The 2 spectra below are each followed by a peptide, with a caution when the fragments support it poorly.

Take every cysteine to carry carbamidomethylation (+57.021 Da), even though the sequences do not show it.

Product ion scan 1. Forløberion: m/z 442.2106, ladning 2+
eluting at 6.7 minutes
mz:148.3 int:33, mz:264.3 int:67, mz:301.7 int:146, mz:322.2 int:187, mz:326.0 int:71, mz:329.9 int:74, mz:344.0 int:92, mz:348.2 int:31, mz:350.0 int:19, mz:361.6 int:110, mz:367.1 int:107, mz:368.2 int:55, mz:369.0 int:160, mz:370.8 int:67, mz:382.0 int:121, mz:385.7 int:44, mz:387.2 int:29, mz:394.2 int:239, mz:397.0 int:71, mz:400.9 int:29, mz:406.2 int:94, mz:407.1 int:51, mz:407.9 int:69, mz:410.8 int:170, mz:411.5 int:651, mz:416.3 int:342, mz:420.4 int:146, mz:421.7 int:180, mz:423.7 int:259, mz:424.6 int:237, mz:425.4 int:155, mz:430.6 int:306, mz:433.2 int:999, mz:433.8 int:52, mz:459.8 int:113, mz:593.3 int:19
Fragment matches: no assignments
Rank 1: unidentified

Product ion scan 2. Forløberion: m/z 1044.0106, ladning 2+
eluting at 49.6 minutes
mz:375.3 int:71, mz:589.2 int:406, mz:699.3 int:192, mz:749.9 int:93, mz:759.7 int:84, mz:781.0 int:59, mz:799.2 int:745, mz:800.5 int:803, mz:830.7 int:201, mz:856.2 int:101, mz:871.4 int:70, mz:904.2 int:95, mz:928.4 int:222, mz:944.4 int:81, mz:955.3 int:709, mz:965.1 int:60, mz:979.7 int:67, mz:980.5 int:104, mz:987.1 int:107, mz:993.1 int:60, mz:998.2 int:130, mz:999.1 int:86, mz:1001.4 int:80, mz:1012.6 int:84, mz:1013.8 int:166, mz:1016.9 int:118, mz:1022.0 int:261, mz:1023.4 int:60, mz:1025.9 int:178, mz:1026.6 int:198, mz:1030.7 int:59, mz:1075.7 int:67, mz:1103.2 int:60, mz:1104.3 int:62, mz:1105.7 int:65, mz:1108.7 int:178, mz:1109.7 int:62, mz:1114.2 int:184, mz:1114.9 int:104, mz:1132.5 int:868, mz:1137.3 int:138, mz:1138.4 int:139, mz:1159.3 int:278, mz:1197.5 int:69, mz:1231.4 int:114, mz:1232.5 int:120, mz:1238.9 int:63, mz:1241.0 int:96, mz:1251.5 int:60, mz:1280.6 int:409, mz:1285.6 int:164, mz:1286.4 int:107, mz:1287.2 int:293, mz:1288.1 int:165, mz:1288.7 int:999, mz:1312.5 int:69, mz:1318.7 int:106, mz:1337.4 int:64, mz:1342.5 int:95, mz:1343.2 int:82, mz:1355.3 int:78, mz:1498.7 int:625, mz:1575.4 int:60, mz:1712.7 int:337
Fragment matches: 375.3 y3 +DIK, 800.5 y7, 928.4 y8 +Q, 1132.5 y10 +GF, 1288.7 y12 +GV, 1498.7 y14 +PI, 749.9 y14^2, 871.4 y17^2 +GGE, 589.2 b6, 799.2 b8 +PI, 856.2 b9 +G, 955.3 b10 +V, 1159.3 b12 +GF, 1712.7 b17
Rank 1: [Gln->pyro-Glu]-QSM[Oxidation]GGEPIGVGFQPTNIDIK (90%)
Error: +1.2 ppm
Bond coverage: 8 of 19
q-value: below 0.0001

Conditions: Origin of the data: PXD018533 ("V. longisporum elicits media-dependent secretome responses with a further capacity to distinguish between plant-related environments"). Source species: Verticillium longisporum. Recorded for this sample: strain: Vl43; material: culture supernatant (exoproteome); medium: simulated xylem medium; time: 4 days in test medium after 4 days pre-culture. Proteolytic enzyme: trypsin. Acquisition details: instrument LTQ Orbitrap Velos, fragmentation CID. Expect fragment mass errors of up to 0.5 m/z.